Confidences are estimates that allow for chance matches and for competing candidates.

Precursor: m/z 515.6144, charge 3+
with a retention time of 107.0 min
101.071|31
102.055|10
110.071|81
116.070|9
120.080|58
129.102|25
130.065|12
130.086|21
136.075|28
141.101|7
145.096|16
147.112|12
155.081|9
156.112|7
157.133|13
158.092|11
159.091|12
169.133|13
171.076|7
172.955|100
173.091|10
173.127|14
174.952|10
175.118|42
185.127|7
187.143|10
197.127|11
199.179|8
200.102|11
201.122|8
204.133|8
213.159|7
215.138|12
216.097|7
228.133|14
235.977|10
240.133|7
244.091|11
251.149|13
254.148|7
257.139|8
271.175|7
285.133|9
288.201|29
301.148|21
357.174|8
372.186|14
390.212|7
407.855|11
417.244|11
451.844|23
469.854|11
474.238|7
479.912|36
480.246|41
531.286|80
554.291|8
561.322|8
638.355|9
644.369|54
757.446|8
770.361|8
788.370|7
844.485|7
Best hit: TAQAITDSLINELR (99%)
Mods: none; Calculated monoisotopic mass: 1543.8206 Da; Mass error: +0.5 ppm; Explained intensity: 34%; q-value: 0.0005; Source protein: Protein disulfide-isomerase A6 homolog (bma-pdi-6, A0A0H5S7C9); Residues: 115-128; Precursor neutral mass: 1543.821 Da
Assigned peaks: 101.071 -> immonium Q, 102.055 -> immonium E, 145.096 -> a2, 155.081 -> b2-H2O, 158.092 -> y1-NH3, 173.091 -> b2, 175.118 -> y1, 257.139 -> y4-H2O^2, 271.175 -> y2-NH3, 288.201 -> y2, 301.148 -> b3, 357.174 -> INE internal, 372.186 -> b4, 417.244 -> y3, 531.286 -> y4, 644.369 -> y5, 757.446 -> y6, 770.361 -> b8-H2O, 788.370 -> b8, 844.485 -> y7

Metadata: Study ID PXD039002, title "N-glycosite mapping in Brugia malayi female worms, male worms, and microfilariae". Material from Brugia malayi was analysed. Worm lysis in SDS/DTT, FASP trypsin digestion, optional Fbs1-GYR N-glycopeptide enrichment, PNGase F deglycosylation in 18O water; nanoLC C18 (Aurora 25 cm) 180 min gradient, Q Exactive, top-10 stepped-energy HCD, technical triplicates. The sample: material: microfilariae; time: microfilariae; treatment: PNGase F deglycosylation in 18O water; extract: total tryptic peptides (no enrichment). The protease here was trypsin. The measurements used Q Exactive as the mass spectrometer and HCD for fragmentation.